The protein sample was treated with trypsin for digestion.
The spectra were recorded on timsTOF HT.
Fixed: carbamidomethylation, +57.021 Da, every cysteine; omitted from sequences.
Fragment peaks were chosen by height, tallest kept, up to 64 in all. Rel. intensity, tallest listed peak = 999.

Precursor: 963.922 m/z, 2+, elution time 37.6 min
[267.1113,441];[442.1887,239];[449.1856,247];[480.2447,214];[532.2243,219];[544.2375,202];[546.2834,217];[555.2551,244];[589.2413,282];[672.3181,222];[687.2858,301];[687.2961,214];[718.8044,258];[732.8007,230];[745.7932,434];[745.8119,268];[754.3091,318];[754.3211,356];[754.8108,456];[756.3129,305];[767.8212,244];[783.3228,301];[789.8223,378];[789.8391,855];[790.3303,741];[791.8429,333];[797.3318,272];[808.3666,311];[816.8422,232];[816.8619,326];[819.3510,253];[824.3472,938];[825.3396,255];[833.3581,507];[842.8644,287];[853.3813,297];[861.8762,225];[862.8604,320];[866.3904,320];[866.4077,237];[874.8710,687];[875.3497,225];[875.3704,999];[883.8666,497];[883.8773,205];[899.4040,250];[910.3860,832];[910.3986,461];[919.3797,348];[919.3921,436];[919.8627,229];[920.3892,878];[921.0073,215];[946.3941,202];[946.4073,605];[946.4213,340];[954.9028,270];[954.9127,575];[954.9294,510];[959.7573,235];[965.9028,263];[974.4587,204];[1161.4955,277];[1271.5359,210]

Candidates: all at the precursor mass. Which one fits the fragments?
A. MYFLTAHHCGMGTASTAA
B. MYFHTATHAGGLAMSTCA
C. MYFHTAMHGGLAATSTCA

Answer: A, MYFLTAHHCGMGTASTAA.

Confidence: high
Peak assignments: y11++ = 532.2243 | y13 +AH = 1271.5359 | y16++ +FLT = 816.8619 | b4 = 555.2551 | b9 = 1161.4955 | b13++ = 754.3211 | b14++ +A = 789.8391 | b15++ +S = 833.3581 | b16++ +T = 883.8773 | b17++ +A = 919.3921 | b15-H2O++ = 824.3472 | b16-H2O++ = 874.8710 | b17-H2O++ = 910.3860 | a2 = 267.1113 | prec-H2O++ = 954.9127 | b16-H2O++ M+1 = 875.3704